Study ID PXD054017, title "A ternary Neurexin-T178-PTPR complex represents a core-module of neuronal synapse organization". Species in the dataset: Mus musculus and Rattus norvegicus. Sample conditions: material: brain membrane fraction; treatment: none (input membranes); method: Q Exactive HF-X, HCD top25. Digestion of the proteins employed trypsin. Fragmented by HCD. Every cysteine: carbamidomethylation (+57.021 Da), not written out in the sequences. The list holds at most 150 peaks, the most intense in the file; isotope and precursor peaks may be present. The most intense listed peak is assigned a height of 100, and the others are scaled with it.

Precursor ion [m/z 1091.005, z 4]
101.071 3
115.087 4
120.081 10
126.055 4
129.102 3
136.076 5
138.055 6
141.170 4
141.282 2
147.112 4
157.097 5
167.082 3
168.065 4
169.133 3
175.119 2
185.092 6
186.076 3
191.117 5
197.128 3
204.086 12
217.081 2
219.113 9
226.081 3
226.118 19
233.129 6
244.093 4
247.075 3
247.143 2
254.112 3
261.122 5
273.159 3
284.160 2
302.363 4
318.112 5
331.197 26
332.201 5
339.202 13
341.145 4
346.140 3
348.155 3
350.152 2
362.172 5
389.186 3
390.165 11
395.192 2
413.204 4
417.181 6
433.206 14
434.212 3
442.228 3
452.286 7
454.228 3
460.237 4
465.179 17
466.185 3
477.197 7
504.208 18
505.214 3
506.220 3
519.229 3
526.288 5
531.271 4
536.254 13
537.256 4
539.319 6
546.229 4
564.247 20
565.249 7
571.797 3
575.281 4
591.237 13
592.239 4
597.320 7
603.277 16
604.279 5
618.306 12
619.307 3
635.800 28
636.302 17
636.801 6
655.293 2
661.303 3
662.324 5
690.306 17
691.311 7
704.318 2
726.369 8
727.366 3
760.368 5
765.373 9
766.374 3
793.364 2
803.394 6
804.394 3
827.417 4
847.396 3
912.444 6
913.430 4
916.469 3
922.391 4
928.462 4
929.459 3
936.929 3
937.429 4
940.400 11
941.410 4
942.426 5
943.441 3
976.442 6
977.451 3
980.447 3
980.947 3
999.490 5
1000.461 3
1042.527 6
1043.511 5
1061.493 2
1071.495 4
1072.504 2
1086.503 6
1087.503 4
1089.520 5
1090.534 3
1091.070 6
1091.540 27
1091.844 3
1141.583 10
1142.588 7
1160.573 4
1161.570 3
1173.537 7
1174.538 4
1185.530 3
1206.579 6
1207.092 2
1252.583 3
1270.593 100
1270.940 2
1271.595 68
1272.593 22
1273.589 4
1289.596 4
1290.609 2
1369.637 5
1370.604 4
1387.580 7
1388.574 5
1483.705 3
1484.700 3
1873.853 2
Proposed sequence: FAMDVPVSELAETDENSDPQIISPYENVPSSSFFSAEPSK, 0.99
Monoisotopic mass: 4359.9893 Da
Bonds covered: 24 of 39
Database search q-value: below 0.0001
Organism: Mus musculus
Observed mass: 4359.991 Da
Order taken from the database: F1-A2, L10-A11, T13-I22, P24-E26, N27-V28, P38-S39
Marked peaks:
101.07 → imm Q
120.08 → imm F
129.10 → y1-H2O
136.08 → imm Y
147.11 → y1
157.10 → y3-H2O^2+
167.08 → internal SP-H2O
169.13 → internal VP-CO
185.09 → internal SP
191.12 → a2
197.13 → internal VP
217.08 → internal SE
219.11 → b2
226.08 → internal EN-H2O
226.12 → internal PQ
233.13 → internal PY-CO
244.09 → internal EN
247.08 → internal MD
261.12 → internal PY
284.16 → internal PVS
318.11 → internal AMD
331.20 → y3
332.20 → y3 13C
339.20 → internal PQI
341.15 → internal DPQ
346.14 → internal MDV
348.16 → internal SPY
350.15 → b3
390.17 → internal PYE
413.20 → internal PVSE
417.18 → internal AMDV
442.23 → y4-H2O
452.29 → internal PQII
454.23 → internal DPQI
460.24 → y4
465.18 → b4
466.19 → b4 13C
477.20 → internal SPYE
504.21 → internal PYEN
505.21 → internal PYEN 13C
506.22 → internal YENV
526.29 → internal PVSEL
531.27 → y5
536.25 → a5
537.26 → a5 13C
539.32 → internal PQIIS
546.23 → b5-H2O
564.25 → b5
565.25 → b5 13C
597.32 → internal PVSELA
603.28 → internal PYENV
604.28 → internal PYENV 13C
618.31 → y6
619.31 → y6 13C
635.80 → y12^2+
636.30 → y12^2+ 13C
636.80 → y12^2+ 13C2
661.30 → b6
760.37 → b7
765.37 → y7
766.37 → y7 13C
847.40 → b8
912.44 → y8
936.93 → y17^2+
937.43 → y17^2+ 13C
976.44 → b9
977.45 → b9 13C
980.45 → y18^2+
980.95 → y18^2+ 13C
999.49 → y9
1086.50 → y10
1087.50 → y10 13C
1160.57 → b11
1161.57 → b11 13C
1173.54 → y11
1174.54 → y11 13C
1252.58 → y12-H2O
1270.59 → y12
1271.60 → y12 13C
1272.59 → y12 13C2
1273.59 → y12 13C3
1289.60 → b12
1290.61 → b12 13C
1483.71 → y14
1484.70 → y14 13C